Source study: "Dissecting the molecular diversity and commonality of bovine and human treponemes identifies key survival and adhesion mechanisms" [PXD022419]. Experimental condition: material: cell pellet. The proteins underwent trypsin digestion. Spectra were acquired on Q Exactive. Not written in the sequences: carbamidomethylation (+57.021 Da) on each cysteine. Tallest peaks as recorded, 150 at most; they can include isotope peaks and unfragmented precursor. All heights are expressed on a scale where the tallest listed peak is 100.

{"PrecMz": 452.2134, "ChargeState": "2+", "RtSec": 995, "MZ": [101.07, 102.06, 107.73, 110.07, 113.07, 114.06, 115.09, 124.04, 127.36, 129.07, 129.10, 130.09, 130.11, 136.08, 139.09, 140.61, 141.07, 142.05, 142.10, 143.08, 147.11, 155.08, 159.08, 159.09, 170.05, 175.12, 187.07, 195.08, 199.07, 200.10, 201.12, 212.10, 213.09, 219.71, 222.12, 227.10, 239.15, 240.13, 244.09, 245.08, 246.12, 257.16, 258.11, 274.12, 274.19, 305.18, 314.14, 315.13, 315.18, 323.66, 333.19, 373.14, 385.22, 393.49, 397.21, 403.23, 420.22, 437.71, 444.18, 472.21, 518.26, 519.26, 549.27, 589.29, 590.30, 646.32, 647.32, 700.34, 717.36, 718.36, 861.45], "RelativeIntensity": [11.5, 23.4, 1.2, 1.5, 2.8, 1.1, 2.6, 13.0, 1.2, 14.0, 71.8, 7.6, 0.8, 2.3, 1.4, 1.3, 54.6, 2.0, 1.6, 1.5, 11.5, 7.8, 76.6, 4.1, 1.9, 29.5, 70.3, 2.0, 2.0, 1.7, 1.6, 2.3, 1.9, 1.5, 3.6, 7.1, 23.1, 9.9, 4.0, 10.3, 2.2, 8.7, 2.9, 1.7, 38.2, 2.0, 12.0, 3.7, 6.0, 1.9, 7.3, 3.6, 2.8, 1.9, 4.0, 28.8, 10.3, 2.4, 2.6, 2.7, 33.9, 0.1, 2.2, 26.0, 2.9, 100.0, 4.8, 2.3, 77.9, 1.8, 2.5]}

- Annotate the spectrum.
  y1	175.12
y2	274.19
y3	403.23
y4	518.26
y5	589.29
y6	646.32
y6^2	323.66
y7	717.36
b2	187.07
b3	258.11
b4	315.13
y2-NH3	257.16
y3-H2O	385.22
a2	159.08
int AG-CO	101.07
int AG	129.07
int AGA	200.10
int GAD	244.09
int DE	245.08
int GADE	373.14
E immonium	102.06
y4 M+1	519.26
y5 M+1	590.30
y6 M+1	647.32
y7 M+1	718.36

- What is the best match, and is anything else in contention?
  1. GEAGADEVR: almost certain

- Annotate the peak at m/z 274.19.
  You are looking at y2 at m/z 274.19, which corresponds to the last 2 residues (VR), charge 1+.

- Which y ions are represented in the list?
  y1, y2, y3, y4, y5, y6 and y7.